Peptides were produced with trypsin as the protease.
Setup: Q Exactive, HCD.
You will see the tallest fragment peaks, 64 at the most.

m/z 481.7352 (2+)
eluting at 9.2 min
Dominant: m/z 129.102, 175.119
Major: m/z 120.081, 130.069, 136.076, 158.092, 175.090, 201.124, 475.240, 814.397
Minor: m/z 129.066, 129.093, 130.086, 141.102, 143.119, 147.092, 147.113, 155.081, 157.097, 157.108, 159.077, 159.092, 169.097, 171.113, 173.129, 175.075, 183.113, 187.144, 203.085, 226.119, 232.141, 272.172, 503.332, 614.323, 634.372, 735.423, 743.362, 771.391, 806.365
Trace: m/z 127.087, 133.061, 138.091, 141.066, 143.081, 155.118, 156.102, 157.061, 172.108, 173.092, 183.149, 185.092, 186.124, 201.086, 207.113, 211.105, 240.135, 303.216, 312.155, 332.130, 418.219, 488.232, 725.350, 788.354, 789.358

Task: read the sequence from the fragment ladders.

The precursor's neutral mass is 961.456 Da, given m/z 481.7352 and charge 2+.

y series | from C-terminus | start H2O + H+ (19.018):
y1 175.119: +156.101 = R
y2 232.141: +57.022 = G
y3 418.219: +186.078 = W
y4 475.240: +57.021 = G
Delta (MH+ - last y): 487.22 = unidentified residues

The b ladder begins at 1.007 (a proton) and is read from the N-terminus:
b2 203.085: +202.078 = a gap consistent with A + M, or C + V, or D + S, or T + T
b3 332.130: +129.045 = E
b4 488.232: +156.102 = R
b? 788.354: +300.122 = a gap consistent with H + Y, or N + W
Gap from the last b ion to MH+ - H2O: 156.10 = R

Reading, N- to C-terminus: <202.078>ERGWGR (unresolved stretches are given as masses).

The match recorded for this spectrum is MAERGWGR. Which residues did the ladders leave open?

MA accounts for the 202.078 gap (calc. 202.078).
Its calculated mass is 961.455 Da, and the precursor gives 961.456.

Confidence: near certain, 99%
Annotation:
y1 175.12
y2 232.14
y3 418.22
y4 475.24
b2 203.09
b3 332.13
b4 488.23
b7 788.35
y1-H2O 157.11
y1-NH3 158.09
y5-NH3 614.32
y6-NH3 743.36
y7-NH3 814.40
a2 175.09
imm W 159.09